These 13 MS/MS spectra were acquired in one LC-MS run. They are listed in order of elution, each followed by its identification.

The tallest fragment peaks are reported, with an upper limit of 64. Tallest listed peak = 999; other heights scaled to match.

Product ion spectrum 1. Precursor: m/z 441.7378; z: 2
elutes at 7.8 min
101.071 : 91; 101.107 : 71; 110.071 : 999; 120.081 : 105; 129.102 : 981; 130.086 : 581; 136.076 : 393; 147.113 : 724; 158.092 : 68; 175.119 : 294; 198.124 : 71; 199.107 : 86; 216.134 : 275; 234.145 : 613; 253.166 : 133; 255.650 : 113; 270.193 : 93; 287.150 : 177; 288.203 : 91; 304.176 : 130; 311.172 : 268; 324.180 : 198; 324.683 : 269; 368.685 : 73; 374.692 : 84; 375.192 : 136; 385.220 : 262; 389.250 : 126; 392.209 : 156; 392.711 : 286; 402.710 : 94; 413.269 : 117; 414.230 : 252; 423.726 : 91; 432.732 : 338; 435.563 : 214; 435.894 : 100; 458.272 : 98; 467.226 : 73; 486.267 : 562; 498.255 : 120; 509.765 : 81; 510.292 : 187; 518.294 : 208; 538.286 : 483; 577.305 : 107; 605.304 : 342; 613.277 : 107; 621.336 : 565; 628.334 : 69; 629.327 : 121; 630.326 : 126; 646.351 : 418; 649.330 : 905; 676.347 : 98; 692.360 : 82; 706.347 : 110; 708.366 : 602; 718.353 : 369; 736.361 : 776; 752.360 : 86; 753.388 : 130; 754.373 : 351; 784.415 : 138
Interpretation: LRDTYSK
Est. probability: 99%
Calculated mass: 881.4607 Da
Share of listed intensity explained: 53%
Protein match: Uncharacterized protein (Amuc_0326, B2UMW0)
Measured neutral mass: 881.461 Da
Fragment ions: imm K (101.107) | y(1)-H2O (129.102) | y(1)-NH3 (130.086) | imm Y (136.076) | y(1) (147.113) | y(2)-H2O (216.134) | y(2) (234.145) | b(2)-NH3 (253.166) | b(2) (270.193) | b(6)^2+ (368.685) | b(3) (385.220) | prec-H2O^2+ (432.732) | a(4) (458.272) | b(4) (486.267) | y(4) (498.255) | y(5) (613.277) | a(5) (621.336) | b(5) (649.330) | a(6) (708.366) | b(6)-H2O (718.353) | b(6) (736.361) | y(6)-NH3 (752.360)

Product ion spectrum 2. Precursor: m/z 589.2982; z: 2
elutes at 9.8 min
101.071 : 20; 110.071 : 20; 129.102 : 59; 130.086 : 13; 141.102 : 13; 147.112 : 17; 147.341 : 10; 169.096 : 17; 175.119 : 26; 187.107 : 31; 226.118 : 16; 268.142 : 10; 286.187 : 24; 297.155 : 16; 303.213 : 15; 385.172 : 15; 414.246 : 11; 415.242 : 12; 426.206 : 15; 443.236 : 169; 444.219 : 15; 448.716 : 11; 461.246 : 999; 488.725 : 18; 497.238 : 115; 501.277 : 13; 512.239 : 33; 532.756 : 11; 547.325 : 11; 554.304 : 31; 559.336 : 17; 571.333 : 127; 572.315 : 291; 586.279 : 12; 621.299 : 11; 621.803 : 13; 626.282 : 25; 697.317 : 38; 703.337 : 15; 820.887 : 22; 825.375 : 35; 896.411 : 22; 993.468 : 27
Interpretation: LAPAQANPCHR
Est. probability: 99%
Calculated mass: 1176.5822 Da
Share of listed intensity explained: 16%
Protein match: Chloramphenicol acetyltransferase (Amuc_0333, B2UMW6)
Measured neutral mass: 1176.582 Da
Fragment ions: imm Q (101.071) | imm H (110.071) | y(1) (175.119) | y(9)-NH3^2+ (488.725) | y(9)^2+ (497.238) | y(4) (512.239) | y(10)^2+ (532.756) | y(5) (626.282) | y(6) (697.317) | y(7) (825.375) | y(8) (896.411) | y(9) (993.468)

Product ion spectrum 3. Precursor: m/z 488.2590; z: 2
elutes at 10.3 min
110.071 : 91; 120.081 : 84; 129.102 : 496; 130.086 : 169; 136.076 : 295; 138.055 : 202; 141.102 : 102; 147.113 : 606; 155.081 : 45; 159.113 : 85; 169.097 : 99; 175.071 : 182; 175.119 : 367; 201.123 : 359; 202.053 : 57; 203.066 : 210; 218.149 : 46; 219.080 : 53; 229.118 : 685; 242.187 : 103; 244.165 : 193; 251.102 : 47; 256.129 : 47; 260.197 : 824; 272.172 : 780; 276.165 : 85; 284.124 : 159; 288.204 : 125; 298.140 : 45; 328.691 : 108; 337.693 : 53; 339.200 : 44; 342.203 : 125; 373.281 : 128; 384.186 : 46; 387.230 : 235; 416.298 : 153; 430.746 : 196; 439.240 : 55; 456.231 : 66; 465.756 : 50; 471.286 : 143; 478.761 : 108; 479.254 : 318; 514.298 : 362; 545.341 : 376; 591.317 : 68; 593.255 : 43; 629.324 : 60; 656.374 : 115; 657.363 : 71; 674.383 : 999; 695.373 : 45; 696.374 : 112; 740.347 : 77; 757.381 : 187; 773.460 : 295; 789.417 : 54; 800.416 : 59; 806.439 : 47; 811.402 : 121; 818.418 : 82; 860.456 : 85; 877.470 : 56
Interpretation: DSVEEKIR
Est. probability: 99%
Calculated mass: 974.5033 Da
Share of listed intensity explained: 34%
Protein match: Non-specific serine/threonine protein kinase (Amuc_1769, B2UMN1)
Measured neutral mass: 974.503 Da
Fragment ions: a(2) (175.071) | y(1) (175.119) | b(2) (203.066) | b(3)-H2O (284.124) | y(2) (288.204) | y(5)-H2O^2+ (328.691) | y(5)^2+ (337.693) | y(6)^2+ (387.230) | y(3) (416.298) | y(7)^2+ (430.746) | prec-H2O^2+ (479.254) | y(4) (545.341) | y(5)-H2O (656.374) | y(5)-NH3 (657.363) | y(5) (674.383) | y(6) (773.460)

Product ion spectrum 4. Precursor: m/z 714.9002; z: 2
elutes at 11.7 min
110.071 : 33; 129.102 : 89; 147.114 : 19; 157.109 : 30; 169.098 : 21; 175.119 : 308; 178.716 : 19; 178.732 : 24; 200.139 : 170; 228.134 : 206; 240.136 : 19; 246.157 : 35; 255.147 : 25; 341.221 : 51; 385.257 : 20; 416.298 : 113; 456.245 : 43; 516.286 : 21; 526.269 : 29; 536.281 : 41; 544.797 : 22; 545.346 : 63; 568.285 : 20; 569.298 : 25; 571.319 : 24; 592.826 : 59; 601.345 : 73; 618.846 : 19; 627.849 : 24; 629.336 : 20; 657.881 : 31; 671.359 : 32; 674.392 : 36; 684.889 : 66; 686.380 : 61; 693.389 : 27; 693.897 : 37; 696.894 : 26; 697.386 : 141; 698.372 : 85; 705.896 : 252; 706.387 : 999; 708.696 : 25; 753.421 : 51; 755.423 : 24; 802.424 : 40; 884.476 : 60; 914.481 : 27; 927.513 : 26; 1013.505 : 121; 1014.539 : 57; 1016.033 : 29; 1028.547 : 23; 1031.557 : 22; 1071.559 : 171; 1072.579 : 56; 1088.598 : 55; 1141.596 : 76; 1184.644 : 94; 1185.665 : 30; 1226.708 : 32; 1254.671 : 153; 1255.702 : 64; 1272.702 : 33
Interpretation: NLIGSGGREEKIR
Est. probability: 99%
Calculated mass: 1427.7845 Da
Share of listed intensity explained: 71%
Protein match: Peptide chain release factor 1 (prfA, B2UL99)
Measured neutral mass: 1427.786 Da
Fragment ions: y(1)-H2O (157.109) | y(1) (175.119) | a(2) (200.139) | b(2) (228.134) | b(3) (341.221) | y(3) (416.298) | y(9)^2+ (516.286) | y(10)-NH3^2+ (536.281) | y(10)^2+ (544.797) | y(4) (545.346) | y(11)-NH3^2+ (592.826) | y(11)^2+ (601.345) | b(12)-H2O^2+ (618.846) | b(12)^2+ (627.849) | y(12)^2+ (657.881) | y(5) (674.392) | prec-H2O^2+ (705.896) | prec-NH3^2+ (706.387) | b(8) (755.423) | b(9) (884.476) | y(8)-NH3 (927.513) | b(10) (1013.505) | y(9)-NH3 (1014.539) | y(9) (1031.557) | y(10)-NH3 (1071.559) | y(10) (1088.598) | b(11) (1141.596) | y(11)-NH3 (1184.644) | b(12) (1254.671)

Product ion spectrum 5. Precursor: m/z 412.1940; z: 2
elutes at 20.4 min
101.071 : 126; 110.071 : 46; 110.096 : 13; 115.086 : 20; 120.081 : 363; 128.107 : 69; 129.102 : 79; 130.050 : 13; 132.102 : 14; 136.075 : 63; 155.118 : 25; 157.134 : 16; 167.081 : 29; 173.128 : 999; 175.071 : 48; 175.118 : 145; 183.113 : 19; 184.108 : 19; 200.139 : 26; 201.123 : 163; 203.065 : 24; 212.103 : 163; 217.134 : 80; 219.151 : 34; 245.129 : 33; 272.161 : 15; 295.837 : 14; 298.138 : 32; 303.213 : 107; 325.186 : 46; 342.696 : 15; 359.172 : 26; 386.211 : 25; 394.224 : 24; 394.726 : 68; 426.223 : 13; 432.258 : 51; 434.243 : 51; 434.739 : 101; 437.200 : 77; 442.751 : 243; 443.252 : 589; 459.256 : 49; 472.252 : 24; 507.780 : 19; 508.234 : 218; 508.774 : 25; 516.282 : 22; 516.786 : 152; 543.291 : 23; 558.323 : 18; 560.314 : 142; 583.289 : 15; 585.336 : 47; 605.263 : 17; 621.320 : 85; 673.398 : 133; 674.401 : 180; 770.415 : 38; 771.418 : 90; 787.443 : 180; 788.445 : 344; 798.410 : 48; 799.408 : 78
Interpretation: DSLAMMR
Est. probability: 90%
Calculated mass: 822.3728 Da
Share of listed intensity explained: 10%
Protein match: Uncharacterized protein (Amuc_1731, B2UMJ3)
Measured neutral mass: 822.373 Da
Fragment ions: a(2) (175.071) | y(1) (175.118) | b(2) (203.065) | b(3)-H2O (298.138) | y(3) (437.200) | y(4) (508.234) | y(5) (621.320)
Likely co-fragmented peptide: TVFPNLQEKR [z=3] - b(2) (201.123) | y(2) (303.213) | y(3) (432.258) | y(4) (560.314) | y(5) (673.398) | y(6) (787.443)

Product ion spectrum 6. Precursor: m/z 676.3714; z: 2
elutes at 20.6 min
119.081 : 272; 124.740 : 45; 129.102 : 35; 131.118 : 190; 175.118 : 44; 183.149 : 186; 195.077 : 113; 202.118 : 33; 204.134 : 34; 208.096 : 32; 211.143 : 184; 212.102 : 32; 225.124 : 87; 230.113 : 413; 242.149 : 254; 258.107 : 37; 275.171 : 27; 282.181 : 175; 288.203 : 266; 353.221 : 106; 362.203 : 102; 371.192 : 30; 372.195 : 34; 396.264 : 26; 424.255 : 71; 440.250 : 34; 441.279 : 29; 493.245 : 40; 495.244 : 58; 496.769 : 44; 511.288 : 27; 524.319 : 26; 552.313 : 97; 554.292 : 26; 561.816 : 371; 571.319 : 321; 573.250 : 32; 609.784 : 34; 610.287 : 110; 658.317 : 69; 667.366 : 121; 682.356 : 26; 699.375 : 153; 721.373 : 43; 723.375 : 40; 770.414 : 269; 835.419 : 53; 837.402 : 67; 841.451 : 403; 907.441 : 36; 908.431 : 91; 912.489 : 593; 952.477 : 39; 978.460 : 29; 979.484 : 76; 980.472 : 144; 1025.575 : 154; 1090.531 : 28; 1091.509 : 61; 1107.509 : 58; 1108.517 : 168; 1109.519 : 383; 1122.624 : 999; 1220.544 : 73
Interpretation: TQPLAAAQPADLR
Est. probability: 99%
Calculated mass: 1350.7256 Da
Share of listed intensity explained: 61%
Protein match: Transposase IS3/IS911 family protein (Amuc_0127, B2ULS7)
Measured neutral mass: 1350.728 Da
Fragment ions: y(1) (175.118) | internal-PL-CO (183.149) | a(2) (202.118) | internal-PL (211.143) | b(2)-H2O (212.102) | b(2) (230.113) | internal-PLA (282.181) | y(2) (288.203) | internal-PLAAA (424.255) | b(4) (440.250) | b(5) (511.288) | internal-PLAAAQ (552.313) | y(5)-NH3 (554.292) | y(11)^2+ (561.816) | y(5) (571.319) | prec-H2O^2+ (667.366) | y(6)-NH3 (682.356) | y(6) (699.375) | y(7) (770.414) | y(8) (841.451) | y(9) (912.489) | y(10) (1025.575) | y(11) (1122.624)

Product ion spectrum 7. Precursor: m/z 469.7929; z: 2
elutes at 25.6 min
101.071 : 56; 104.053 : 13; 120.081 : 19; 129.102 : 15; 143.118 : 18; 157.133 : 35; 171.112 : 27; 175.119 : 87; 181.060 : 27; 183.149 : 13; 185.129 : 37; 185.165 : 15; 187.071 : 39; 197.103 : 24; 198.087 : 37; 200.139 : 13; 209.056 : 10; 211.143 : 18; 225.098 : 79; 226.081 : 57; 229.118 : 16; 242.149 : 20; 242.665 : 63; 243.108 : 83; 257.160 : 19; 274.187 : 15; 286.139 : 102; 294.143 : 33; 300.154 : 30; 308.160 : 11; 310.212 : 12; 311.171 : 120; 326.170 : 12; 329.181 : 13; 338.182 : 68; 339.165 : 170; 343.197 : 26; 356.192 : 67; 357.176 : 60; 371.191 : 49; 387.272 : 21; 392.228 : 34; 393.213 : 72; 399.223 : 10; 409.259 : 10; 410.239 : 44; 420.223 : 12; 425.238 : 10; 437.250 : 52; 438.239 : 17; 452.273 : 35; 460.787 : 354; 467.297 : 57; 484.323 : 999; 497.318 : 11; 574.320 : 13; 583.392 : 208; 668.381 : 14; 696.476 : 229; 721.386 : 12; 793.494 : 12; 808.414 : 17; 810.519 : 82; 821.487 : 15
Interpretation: QNLVPLVR
Est. probability: 99%
Calculated mass: 937.5709 Da
Share of listed intensity explained: 71%
Protein match: Imidazole glycerol phosphate synthase subunit HisH (hisH, B2UL24)
Measured neutral mass: 937.571 Da
Fragment ions: a(1) (101.071) | y(1) (175.119) | internal-PL-CO (183.149) | internal-PL (211.143) | b(2)-H2O (225.098) | b(2)-NH3 (226.081) | y(4)^2+ (242.665) | b(2) (243.108) | y(2)-NH3 (257.160) | y(2) (274.187) | internal-LVP (310.212) | b(3)-H2O (338.182) | b(3)-NH3 (339.165) | b(3) (356.192) | y(3) (387.272) | b(4)-H2O (437.250) | prec-H2O^2+ (460.787) | y(4)-NH3 (467.297) | y(4) (484.323) | y(5) (583.392) | y(6) (696.476) | y(7)-NH3 (793.494) | y(7) (810.519)

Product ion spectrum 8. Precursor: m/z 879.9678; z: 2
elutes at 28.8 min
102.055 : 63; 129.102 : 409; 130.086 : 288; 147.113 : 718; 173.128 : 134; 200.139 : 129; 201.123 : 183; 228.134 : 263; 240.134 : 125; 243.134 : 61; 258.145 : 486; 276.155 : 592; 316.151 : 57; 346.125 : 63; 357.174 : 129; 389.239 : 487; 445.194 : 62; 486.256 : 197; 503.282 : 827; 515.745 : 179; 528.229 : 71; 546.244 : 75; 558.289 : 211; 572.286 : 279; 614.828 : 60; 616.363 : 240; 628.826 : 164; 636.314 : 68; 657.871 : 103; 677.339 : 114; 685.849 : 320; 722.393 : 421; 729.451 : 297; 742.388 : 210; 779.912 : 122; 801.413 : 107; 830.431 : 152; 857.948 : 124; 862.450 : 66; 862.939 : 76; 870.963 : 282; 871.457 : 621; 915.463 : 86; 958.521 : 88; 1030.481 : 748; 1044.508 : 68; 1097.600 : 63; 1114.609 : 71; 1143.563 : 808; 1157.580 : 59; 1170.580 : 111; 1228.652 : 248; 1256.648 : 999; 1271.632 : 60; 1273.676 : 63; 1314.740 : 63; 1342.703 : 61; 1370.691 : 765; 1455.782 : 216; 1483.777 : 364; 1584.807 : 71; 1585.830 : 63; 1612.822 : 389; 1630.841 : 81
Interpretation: VTDETVRNDLINLEK
Est. probability: 99%
Calculated mass: 1757.9159 Da
Share of listed intensity explained: 90%
Protein match: Transcriptional regulator, DeoR family (Amuc_0468, B2UNT6)
Measured neutral mass: 1757.921 Da
Fragment ions: imm E (102.055) | y(1)-H2O (129.102) | y(1)-NH3 (130.086) | y(1) (147.113) | a(2) (173.128) | internal-IN-CO (200.139) | b(2) (201.123) | internal-IN (228.134) | internal-LE (243.134) | y(2)-H2O (258.145) | y(2) (276.155) | b(3) (316.151) | internal-TDE (346.125) | internal-NLE (357.174) | y(3) (389.239) | b(4) (445.194) | y(4)-NH3 (486.256) | y(4) (503.282) | b(9)^2+ (515.745) | b(5)-H2O (528.229) | b(5) (546.244) | b(10)^2+ (572.286) | y(5) (616.363) | b(11)^2+ (628.826) | y(11)^2+ (657.871) | b(12)-NH3^2+ (677.339) | b(12)^2+ (685.849) | y(12)^2+ (722.393) | y(6) (729.451) | b(13)^2+ (742.388) | y(13)^2+ (779.912) | b(7) (801.413) | y(14)^2+ (830.431) | prec-H2O^2+ (870.963) | prec-NH3^2+ (871.457) | y(8) (958.521) | b(9) (1030.481) | y(9)-NH3 (1097.600) | b(10) (1143.563) | a(11) (1228.652) | b(11) (1256.648) | y(11) (1314.740) | a(12) (1342.703) | b(12) (1370.691) | a(13) (1455.782) | b(13) (1483.777) | b(14) (1612.822)

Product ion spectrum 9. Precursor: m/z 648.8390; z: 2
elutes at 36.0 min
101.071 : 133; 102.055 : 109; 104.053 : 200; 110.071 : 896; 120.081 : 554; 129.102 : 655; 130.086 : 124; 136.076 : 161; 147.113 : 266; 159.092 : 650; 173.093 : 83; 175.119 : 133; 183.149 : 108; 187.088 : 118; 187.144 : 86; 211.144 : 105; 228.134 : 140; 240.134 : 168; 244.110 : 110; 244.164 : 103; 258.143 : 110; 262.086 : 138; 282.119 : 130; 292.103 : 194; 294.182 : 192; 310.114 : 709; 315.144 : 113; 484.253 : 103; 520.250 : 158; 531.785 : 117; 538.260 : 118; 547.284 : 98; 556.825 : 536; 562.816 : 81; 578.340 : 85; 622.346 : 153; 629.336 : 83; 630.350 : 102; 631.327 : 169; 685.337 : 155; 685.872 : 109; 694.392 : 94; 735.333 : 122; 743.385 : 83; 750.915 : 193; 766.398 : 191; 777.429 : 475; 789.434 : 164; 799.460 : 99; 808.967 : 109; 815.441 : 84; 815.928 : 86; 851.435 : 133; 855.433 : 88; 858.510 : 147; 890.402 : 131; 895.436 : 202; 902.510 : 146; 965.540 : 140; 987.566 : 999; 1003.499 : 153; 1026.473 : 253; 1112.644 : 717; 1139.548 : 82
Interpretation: DGHPLPSWLFK
Est. probability: 99%
Calculated mass: 1295.6663 Da
Share of listed intensity explained: 51%
Protein match: Uncharacterized protein (Amuc_0843, B2UQE1)
Measured neutral mass: 1295.663 Da
Fragment ions: imm H (110.071) | imm F (120.081) | y(1)-H2O (129.102) | y(1)-NH3 (130.086) | y(1) (147.113) | imm W (159.092) | internal-PL-CO (183.149) | internal-PL (211.144) | a(3) (282.119) | b(3)-H2O (292.103) | y(2) (294.182) | b(3) (310.114) | internal-LPSW (484.253) | b(5) (520.250) | y(9)^2+ (562.816) | internal-PSWLF (631.327) | internal-PLPSWL (694.392) | y(6) (777.429) | y(8) (987.566) | b(9) (1003.499)
Likely co-fragmented peptide: AGWEGSLMPLINKETAAR [z=3] - y(1) (175.119) | b(3) (315.144) | y(5) (547.284) | y(8) (902.510) | y(10) (1112.644)

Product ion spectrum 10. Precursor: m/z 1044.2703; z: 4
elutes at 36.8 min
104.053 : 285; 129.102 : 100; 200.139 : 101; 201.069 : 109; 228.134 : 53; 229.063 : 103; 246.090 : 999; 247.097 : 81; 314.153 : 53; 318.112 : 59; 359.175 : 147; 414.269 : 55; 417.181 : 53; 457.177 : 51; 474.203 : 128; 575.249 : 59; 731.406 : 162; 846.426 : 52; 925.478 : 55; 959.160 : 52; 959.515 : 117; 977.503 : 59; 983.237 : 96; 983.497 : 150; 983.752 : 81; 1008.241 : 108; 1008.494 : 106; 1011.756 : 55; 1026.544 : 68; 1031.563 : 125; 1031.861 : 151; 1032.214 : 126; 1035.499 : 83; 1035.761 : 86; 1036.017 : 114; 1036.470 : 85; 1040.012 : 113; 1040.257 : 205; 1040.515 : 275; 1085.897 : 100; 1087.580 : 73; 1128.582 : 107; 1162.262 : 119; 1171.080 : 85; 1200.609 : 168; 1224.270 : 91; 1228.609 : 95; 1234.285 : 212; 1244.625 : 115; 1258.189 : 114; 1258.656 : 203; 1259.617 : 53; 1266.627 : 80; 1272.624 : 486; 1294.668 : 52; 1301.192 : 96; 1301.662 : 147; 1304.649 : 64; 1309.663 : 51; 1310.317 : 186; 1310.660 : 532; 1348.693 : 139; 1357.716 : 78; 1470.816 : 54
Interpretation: MNIDTDTQYAFTRPIVSHMCEHINGVLKIDGEVGNKK
Est. probability: 90%
Calculated mass: 4173.0446 Da
Share of listed intensity explained: 58%
Protein match: Fructose-bisphosphate aldolase (Amuc_0721, B2UQ23)
Measured neutral mass: 4173.052 Da
Fragment ions: imm M (104.053) | y(1)-H2O (129.102) | internal-NI-CO (200.139) | internal-NI (228.134) | b(2)-NH3 (229.063) | b(2) (246.090) | b(3) (359.175) | b(4)-NH3 (457.177) | b(4) (474.203) | b(5) (575.249) | y(7) (731.406) | y(8) (846.426) | y(9) (959.515) | prec-NH3^4+ (1040.012) | prec-NH3^4+ iso1 (1040.257) | prec-NH3^4+ iso2 (1040.515) | y(29)^3+ (1085.897) | y(30)^3+ (1128.582) | y(31)^3+ (1162.262) | y(32)^3+ (1200.609) | y(33)^3+ (1234.285) | y(34)^3+ (1272.624) | y(35)^3+ (1310.317) | y(35)^3+ iso1 (1310.660) | y(14) (1470.816)

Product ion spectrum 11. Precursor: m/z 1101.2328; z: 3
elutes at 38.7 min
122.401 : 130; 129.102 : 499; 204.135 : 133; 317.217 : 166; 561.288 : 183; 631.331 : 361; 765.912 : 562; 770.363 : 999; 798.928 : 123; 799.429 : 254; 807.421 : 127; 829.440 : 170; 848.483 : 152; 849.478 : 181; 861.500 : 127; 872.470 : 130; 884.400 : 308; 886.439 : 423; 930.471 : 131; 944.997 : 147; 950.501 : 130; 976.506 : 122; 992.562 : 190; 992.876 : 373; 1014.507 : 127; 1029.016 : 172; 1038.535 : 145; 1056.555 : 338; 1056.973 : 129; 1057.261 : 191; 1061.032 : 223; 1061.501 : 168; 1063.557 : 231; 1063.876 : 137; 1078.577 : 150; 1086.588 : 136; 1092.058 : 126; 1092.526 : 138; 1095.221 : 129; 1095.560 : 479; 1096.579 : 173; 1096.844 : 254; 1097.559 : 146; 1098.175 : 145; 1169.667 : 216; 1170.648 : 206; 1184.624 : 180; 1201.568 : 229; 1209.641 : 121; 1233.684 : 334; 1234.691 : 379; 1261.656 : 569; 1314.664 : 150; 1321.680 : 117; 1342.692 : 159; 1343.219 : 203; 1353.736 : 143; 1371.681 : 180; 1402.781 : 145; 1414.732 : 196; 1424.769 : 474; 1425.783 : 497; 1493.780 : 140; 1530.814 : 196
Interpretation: IFDNQHEFAVLVKDDPELQKQFVEDLGK
Est. probability: 90%
Calculated mass: 3300.6667 Da
Share of listed intensity explained: 31%
Protein match: Tetratricopeptide repeat protein (Amuc_0965, B2UQR2)
Measured neutral mass: 3300.677 Da
Fragment ions: y(1)-H2O (129.102) | y(2) (204.135) | y(3) (317.217) | y(5) (561.288) | y(13)^2+ (765.912) | y(7) (807.421) | b(7) (884.400) | b(15)^2+ (886.439) | y(16)^2+ (944.997) | y(26)^3+ (1014.507) | y(9) (1063.557) | prec-H2O^3+ (1095.221) | prec-NH3^3+ (1095.560) | b(10) (1201.568) | y(21)^2+ (1209.641) | b(11) (1314.664) | b(22)^2+ (1321.680) | y(23)^2+ (1342.692) | y(13) (1530.814)

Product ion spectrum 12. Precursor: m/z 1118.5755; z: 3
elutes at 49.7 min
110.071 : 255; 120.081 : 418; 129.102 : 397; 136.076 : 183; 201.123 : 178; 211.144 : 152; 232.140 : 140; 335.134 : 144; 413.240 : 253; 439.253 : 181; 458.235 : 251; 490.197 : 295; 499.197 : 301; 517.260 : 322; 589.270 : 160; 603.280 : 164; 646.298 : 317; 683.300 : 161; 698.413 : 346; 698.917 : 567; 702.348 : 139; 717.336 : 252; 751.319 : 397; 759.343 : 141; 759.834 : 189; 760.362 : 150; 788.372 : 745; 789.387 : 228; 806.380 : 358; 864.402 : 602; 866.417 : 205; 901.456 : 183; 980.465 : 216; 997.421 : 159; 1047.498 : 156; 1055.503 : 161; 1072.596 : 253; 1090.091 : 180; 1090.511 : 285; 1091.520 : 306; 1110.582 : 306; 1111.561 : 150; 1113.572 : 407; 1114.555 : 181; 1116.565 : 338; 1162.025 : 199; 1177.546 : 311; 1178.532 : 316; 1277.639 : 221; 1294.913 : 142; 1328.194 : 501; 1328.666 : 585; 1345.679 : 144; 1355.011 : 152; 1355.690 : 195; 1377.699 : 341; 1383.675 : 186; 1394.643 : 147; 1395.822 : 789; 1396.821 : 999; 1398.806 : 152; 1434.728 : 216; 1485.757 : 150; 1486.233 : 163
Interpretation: MYRGQDLPESPNELNDVPLLDILEEKLGR
Est. probability: 90%
Calculated mass: 3352.6973 Da
Share of listed intensity explained: 33%
Protein match: Non-specific serine/threonine protein kinase (Amuc_1769, B2UMN1)
Measured neutral mass: 3352.705 Da
Fragment ions: imm Y (136.076) | y(2) (232.140) | internal-PLLD (439.253) | b(10)^2+ (589.270) | internal-PNELND (683.300) | y(12)^2+ (698.413) | y(12)^2+ iso1 (698.917) | b(6) (751.319) | b(13)^2+ (759.343) | b(7) (864.402) | y(9) (1072.596) | b(9) (1090.511) | b(9) iso1 (1091.520) | b(10) (1177.546) | y(12) (1395.822) | y(12) iso1 (1396.821)
Likely co-fragmented peptide: LSDACIVTSDNPRSEEPLSIISQIAAGMPEGR [z=3] - b(2) (201.123) | y(4) (458.235) | b(5) (490.197) | b(6) (603.280) | y(6) (646.298) | b(7) (702.348) | y(7) (717.336) | y(8) (788.372) | y(9) (901.456)

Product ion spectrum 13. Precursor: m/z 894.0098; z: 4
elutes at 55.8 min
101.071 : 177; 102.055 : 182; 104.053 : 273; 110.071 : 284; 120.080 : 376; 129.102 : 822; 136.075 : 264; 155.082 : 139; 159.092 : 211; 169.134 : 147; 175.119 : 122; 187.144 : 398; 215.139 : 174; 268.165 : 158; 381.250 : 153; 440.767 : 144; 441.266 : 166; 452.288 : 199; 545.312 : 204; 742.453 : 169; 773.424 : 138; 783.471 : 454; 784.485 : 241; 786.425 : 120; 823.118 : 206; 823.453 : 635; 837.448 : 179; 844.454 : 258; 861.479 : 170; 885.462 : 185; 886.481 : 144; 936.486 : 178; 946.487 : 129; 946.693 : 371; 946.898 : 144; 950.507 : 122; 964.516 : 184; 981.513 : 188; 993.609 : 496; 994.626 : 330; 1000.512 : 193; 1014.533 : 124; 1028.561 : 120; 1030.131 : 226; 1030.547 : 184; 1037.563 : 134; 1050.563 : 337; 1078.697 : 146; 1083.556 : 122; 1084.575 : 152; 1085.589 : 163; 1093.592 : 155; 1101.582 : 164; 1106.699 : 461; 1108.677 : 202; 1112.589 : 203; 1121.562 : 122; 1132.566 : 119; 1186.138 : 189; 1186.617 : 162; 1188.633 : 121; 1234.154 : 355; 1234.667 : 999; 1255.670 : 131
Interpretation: RILELSAPLIPGLTAEIIELIAQHHPLTTEQR
Est. probability: 90%
Calculated mass: 3572.0090 Da
Share of listed intensity explained: 23%
Protein match: HNH Cas9-type domain-containing protein (Amuc_2010, B2UP49)
Measured neutral mass: 3572.010 Da
Fragment ions: imm Q (101.071) | imm E (102.055) | imm H (110.071) | y(1) (175.119) | internal-IPG (268.165) | internal-LIPG (381.250) | b(8)^2+ (440.767) | b(7) (783.471) | y(22)^3+ (823.118) | y(7) (844.454) | y(8) (981.513) | b(9) (993.609) | a(10) (1078.697) | b(10) (1106.699)

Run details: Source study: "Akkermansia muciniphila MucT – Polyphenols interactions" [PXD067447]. Sampled organism(s): Akkermansia muciniphila ATCC BAA-835. Conditions of this sample: strain: MucT (ATCC BAA-835); material: cells; medium: basal medium; treatment: vehicle control; time: 21 h. Digestion: trypsin. These are HCD spectra acquired on Orbitrap Exploris 480.